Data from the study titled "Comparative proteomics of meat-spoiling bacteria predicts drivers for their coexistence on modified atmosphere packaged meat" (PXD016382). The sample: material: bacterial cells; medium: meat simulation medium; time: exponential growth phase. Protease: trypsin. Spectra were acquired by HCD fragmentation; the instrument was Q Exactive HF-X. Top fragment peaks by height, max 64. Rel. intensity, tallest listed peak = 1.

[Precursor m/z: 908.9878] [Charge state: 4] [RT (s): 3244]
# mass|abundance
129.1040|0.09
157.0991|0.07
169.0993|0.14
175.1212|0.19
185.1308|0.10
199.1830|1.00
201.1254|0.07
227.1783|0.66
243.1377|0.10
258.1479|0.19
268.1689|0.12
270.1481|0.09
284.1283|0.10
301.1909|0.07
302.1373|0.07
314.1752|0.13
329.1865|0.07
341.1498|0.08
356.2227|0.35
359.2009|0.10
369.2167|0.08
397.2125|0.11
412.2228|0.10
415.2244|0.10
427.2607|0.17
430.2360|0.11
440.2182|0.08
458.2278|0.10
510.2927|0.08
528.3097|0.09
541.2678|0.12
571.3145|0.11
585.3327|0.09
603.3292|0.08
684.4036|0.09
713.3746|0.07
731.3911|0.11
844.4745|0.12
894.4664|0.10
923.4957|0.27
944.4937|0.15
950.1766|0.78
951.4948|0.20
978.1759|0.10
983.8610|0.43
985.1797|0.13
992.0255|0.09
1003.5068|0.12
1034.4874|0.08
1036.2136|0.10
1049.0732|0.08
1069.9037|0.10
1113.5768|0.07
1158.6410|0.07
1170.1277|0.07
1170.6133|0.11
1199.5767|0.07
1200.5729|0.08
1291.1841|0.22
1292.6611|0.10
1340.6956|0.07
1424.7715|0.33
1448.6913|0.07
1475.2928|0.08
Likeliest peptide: IIEATGVTPAVNQNEIHPYWIQNSLLQANKDR (probable)
Chemical formula: C161H254N46O50
Monoisotopic mass: 3631.8747 Da
Mass error: +13.0 ppm
Bond coverage: 14 of 31
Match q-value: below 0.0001
Order taken from the database: T8-A10, V11-I16, P18-Q22, N23-L25, A28-D31
Identified fragments: 175.1212: y1, 199.1830: a2, 227.1783: b2, 258.1479: internal TGV, 268.1689: internal PAV, 270.1481: internal TPA, 284.1283: internal EAT-H2O, 302.1373: internal EAT, 314.1752: internal IEA, 329.1865: internal ATGV, 356.2227: b3, 369.2167: internal VTPA, 415.2244: internal IEAT, 427.2607: b4, 528.3097: b5, 571.3145: y10-NH3(2+), 585.3327: b6, 603.3292: y5, 684.4036: b7, 713.3746: y6-H2O, 731.3911: y6, 844.4745: y7, 923.4957: y15(2+), 992.0255: y16(2+), 1158.6410: y10, 1340.6956: y22(2+)